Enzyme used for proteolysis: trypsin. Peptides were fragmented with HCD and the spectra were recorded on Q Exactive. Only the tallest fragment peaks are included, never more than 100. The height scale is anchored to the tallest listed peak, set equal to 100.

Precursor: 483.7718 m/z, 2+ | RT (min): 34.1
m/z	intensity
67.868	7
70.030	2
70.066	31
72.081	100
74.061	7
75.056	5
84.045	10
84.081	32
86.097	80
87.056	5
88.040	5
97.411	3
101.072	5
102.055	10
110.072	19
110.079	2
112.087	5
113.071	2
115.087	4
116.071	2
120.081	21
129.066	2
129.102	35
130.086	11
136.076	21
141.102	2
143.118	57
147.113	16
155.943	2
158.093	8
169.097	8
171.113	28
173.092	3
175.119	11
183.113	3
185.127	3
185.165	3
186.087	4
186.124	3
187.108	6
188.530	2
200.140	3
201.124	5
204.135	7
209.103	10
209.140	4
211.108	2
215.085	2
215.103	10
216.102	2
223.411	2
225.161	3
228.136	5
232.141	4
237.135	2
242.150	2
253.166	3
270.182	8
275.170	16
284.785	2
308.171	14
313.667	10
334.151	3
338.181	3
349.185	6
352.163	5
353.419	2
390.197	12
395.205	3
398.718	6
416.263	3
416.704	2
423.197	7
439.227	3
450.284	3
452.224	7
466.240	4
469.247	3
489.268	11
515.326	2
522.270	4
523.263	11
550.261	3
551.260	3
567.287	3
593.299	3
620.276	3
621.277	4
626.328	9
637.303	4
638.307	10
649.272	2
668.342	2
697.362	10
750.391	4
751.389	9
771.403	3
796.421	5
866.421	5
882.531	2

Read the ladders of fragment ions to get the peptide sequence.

Taking the precursor at m/z 483.7718 with its charge of 2+, we get a neutral mass of 965.529 Da.

y ladder (C-terminus first), start = water + proton (19.018):
y1 147.113: +128.095 = K
y2 204.135: +57.022 = G
y3 275.170: +71.035 = A
y4 390.197: +115.027 = D
y5 489.268: +99.071 = V
y6 626.328: +137.060 = H
y7 697.362: +71.034 = A
From the final y ion to the whole peptide (MH+): 269.17 = a gap, perhaps L/I + R

Reading the b ions from the N-terminus, with a proton (1.007) as the start:
b2 171.113: +170.106 = a gap, perhaps A + V, or G + L/I
b3 270.182: +99.069 = V

Reading, N- to C-terminus: [gap 170.106]VAHVDAGK (unresolved stretches are given as masses).

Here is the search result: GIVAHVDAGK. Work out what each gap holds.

170.106 = GI (calculated 170.106)
The peptide's calculated mass is 965.529 Da.

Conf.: confident
Explained peaks: 72.081 -> imm. V, 86.097 -> imm. L/I, 143.118 -> a2, 129.102 -> y1-H2O, 84.081 -> imm. K-NH3, 171.113 -> b2, 110.072 -> imm. H, 275.170 -> y3, 147.113 -> y1, 308.171 -> VAH internal, 390.197 -> y4, 130.086 -> y1-NH3, 489.268 -> y5, 313.667 -> y6++, 697.362 -> y7, 215.103 -> VD internal, 209.103 -> AH internal, 626.328 -> y6, 270.182 -> b3, 423.197 -> AHVD internal, 204.135 -> y2, 187.108 -> y2-NH3, 349.185 -> y7++, 398.718 -> y8++, 352.163 -> HVD internal, 88.040 -> imm. D, 101.072 -> AG-CO internal, 209.140 -> HV-CO internal, 186.124 -> y2-H2O, 237.135 -> HV internal, 129.066 -> AG internal